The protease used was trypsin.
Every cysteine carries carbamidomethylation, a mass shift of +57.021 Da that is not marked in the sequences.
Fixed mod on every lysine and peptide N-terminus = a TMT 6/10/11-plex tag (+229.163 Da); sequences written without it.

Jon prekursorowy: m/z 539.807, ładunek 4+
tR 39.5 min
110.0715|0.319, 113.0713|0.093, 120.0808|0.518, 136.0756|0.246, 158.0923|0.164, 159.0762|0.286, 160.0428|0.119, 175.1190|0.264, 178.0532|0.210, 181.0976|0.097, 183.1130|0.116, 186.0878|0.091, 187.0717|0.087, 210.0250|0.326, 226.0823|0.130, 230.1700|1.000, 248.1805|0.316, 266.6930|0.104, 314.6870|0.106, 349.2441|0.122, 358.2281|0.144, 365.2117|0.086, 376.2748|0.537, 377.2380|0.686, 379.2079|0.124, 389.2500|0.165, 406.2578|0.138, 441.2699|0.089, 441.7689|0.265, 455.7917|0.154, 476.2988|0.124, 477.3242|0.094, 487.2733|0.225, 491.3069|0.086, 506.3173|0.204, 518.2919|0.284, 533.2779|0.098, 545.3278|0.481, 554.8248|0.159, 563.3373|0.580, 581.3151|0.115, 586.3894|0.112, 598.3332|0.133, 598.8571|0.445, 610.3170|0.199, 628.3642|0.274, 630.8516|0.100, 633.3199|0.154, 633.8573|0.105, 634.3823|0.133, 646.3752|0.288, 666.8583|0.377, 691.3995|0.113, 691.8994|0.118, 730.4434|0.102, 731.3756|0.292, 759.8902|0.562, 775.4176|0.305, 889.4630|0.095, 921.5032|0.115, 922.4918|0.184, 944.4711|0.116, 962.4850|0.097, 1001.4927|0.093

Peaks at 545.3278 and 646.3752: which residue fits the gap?
The step is 101.0474; threonine (T) has residue mass 101.0477 and matches it.

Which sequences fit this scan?
FPATENAANTVAHARK, 99%

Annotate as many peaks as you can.
intact tag (230.1700), b1 (377.2380), y8 2+ (563.3373), y1 (376.2748), imm. F (120.0808), b3 (545.3278), y9 2+ (598.8571), imm. H (110.0715), b5 (775.4176), b4 (646.3752), b4-H2O (628.3642), y7 2+ (506.3173), internal-NA-CO (158.0923), y8-NH3 2+ (554.8248), y6 2+ (455.7917), y5 2+ (406.2578), internal-VAHA (379.2079), a1 (349.2441), y11 2+ isotope (691.8994), y11 2+ (691.3995), y3-NH3 (586.3894), y2 2+ (266.6930), b6 (889.4630), internal-NA (186.0878)

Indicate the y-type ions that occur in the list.
y1, y2, y5, y6, y7, y8, y9 and y11.

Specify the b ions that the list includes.
b1, b3, b4, b5 and b6.

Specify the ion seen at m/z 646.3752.
The peak at m/z 646.3752 is assigned to b4, which represents the first 4 residues (FPAT), charge 1+.